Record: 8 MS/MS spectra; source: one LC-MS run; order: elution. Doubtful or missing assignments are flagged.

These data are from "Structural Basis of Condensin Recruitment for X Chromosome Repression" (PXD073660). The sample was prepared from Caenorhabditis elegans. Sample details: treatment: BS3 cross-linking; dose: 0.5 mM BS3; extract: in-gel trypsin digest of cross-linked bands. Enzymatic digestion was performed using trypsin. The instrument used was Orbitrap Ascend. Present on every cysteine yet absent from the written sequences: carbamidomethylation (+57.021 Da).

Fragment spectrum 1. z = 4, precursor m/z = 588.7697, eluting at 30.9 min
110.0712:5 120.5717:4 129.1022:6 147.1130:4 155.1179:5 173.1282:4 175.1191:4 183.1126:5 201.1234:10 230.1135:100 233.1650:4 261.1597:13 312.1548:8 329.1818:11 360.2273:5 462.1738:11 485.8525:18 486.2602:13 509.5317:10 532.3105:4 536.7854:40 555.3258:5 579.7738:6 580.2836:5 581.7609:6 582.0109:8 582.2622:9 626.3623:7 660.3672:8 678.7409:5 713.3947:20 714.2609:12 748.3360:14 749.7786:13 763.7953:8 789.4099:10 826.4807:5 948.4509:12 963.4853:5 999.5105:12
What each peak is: none made
Best match: no peptide assigned

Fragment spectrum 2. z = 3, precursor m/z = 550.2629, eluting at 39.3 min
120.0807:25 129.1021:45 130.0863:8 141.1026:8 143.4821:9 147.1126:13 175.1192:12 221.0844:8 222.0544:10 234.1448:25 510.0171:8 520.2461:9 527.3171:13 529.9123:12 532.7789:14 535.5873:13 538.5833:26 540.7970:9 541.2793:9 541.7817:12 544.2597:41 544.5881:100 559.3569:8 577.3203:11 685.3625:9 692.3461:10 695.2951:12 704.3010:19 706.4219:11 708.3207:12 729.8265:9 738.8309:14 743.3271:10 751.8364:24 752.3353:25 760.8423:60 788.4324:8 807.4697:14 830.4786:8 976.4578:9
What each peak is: 147.1126 is y1+ +K | 234.1448 is y2+ +S | 577.3203 is y5+ +TLE | 692.3461 is y6+ +D | 704.3010 is y12++ | 760.8423 is y13++ +L | 708.3207 is b12++ | 751.8364 is b13++ +S | 129.1021 is y1-H2O+ | 130.0863 is y1-NH3+ | 976.4578 is y9-H2O+ | 695.2951 is y12-H2O++ | 752.3353 is b6-NH3+ | 743.3271 is b13-NH3++ | 544.2597 is p-H2O+++ | 544.5881 is p-NH3+++ | 120.0807 is immonium F
Best match: KLEVFNTSDTLESK, carrying a calcium ion in place of two protons (+37.947 Da) at an undetermined site
Estimated confidence: 40%

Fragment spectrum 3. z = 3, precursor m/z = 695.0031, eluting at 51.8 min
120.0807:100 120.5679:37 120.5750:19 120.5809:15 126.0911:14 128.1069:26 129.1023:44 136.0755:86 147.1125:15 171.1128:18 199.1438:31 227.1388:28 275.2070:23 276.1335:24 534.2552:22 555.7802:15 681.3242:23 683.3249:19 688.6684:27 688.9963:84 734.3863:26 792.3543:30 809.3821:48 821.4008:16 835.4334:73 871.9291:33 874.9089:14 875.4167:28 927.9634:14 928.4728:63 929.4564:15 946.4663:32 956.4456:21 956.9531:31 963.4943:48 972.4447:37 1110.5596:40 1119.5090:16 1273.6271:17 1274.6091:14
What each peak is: 147.1125 is y1+ +K | 275.2070 is y2+ +K | 734.3863 is y6+ | 835.4334 is y7+ +T | 963.4943 is y8+ +Q | 1110.5596 is y9+ +F | 555.7802 is y9++ | 1273.6271 is y10+ +Y | 874.9089 is y14++ | 956.4456 is y15++ +Y | 129.1023 is y1-H2O+ | 946.4663 is y8-NH3+ | 792.3543 is b6-H2O+ | 688.9963 is p-H2O+++ | 171.1128 is internal AV | 276.1335 is internal FQ | 120.0807 is immonium F | 136.0755 is immonium Y | 875.4167 is y14++ isotope | 956.9531 is y15++ isotope
Best match: K(carb)YEAFQYFQTCEAVKK
Estimated confidence: 70%
Lower-ranked matches: (carb)-KYEAFQYFQTCEAVKK (confidence 20%)
The fragments leave the site open.

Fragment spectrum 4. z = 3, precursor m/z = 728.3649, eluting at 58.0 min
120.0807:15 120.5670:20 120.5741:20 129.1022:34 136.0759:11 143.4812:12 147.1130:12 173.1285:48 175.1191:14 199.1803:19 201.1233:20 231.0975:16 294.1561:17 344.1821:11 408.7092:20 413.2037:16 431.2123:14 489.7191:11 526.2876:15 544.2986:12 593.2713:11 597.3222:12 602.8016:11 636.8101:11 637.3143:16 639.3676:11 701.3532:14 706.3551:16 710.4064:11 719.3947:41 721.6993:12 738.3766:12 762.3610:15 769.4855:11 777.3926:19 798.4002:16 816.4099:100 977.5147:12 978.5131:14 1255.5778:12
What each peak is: 147.1130 is y1+ +K | 816.4099 is y7+ | 408.7092 is y7++ | 1255.5778 is y11+ | 201.1233 is b2+ +SI | 431.2123 is b4+ +TE | 544.2986 is b5+ +I | 129.1022 is y1-H2O+ | 701.3532 is y6-H2O+ | 798.4002 is y7-H2O+ | 413.2037 is b4-H2O+ | 526.2876 is b5-H2O+ | 639.3676 is b6-H2O+ | 710.4064 is b7-H2O+ | 173.1285 is a2+ | 231.0975 is internal TE | 344.1821 is internal ITE
Best match: SITEIIAEADN(-nh3)NIPSEQIDK
Estimated confidence: 20%
Lower-ranked matches: SITEIIAEADNN(-nh3)IPSEQIDK (confidence 20%)
The fragments leave the site open.

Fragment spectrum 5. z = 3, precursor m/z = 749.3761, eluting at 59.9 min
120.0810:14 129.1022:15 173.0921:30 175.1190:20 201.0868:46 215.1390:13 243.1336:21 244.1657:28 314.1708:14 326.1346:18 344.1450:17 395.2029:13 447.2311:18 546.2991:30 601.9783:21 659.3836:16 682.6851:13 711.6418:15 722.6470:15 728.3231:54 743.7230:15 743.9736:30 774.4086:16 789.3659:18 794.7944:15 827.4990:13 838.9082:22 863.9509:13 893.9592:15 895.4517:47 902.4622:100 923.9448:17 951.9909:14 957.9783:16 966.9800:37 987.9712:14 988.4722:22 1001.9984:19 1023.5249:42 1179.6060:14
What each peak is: 244.1657 is y2+ +PK | 827.4990 is y8+ | 902.4622 is y17++ | 966.9800 is y18++ +E | 1023.5249 is y19++ +I | 682.6851 is y19+++ | 201.0868 is b2+ +AE | 314.1708 is b3+ +I | 129.1022 is y1-H2O+ | 957.9783 is y18-H2O++ | 173.0921 is a2+
Best match: AEIEPEIDLSNGLSNVVIAPK + a calcium ion in place of two protons (+37.947 Da) (site open)
Estimated confidence: 40%

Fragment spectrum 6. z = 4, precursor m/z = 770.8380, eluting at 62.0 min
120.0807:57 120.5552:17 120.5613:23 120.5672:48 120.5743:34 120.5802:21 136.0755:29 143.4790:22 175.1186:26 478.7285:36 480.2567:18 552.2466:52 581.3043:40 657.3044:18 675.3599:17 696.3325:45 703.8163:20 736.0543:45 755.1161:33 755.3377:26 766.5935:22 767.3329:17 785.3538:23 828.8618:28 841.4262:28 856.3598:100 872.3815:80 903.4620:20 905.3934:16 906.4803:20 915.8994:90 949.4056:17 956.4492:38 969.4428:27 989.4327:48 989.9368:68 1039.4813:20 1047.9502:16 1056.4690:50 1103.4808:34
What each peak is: none made
Best match: not identified

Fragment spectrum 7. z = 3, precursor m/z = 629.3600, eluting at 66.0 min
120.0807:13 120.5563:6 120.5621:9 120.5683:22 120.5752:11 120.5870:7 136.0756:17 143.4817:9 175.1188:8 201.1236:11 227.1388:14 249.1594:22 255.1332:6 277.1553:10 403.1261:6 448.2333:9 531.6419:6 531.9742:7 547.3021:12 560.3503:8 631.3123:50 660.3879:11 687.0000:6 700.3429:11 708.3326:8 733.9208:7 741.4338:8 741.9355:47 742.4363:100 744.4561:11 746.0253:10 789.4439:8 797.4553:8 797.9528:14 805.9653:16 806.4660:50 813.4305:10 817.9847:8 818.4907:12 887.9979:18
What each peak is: 175.1188 is y1+ +R | 448.2333 is y3+ +IC | 547.3021 is y4+ +V | 660.3879 is y5+ +L | 741.4338 is y12++ | 277.1553 is b2+ +IY | 249.1594 is a2+ | 136.0756 is immonium Y
Best match: IYQPLRN(deam)VLQLVICR
Estimated confidence: 45%
Lower-ranked matches: IYQPLRNVLQ(deam)LVICR (confidence 25%); IYQPLR(cit)NVLQLVICR (confidence 10%)
The fragments leave the site open.

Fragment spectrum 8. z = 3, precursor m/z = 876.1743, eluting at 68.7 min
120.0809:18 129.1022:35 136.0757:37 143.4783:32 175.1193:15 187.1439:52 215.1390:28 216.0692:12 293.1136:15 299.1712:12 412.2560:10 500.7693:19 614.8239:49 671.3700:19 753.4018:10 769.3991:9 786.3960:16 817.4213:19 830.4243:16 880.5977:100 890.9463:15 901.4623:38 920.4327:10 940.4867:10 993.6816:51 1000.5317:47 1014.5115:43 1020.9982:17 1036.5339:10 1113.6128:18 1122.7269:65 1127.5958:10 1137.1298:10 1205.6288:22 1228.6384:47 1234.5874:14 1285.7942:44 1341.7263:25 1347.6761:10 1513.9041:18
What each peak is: none made
Best match: none found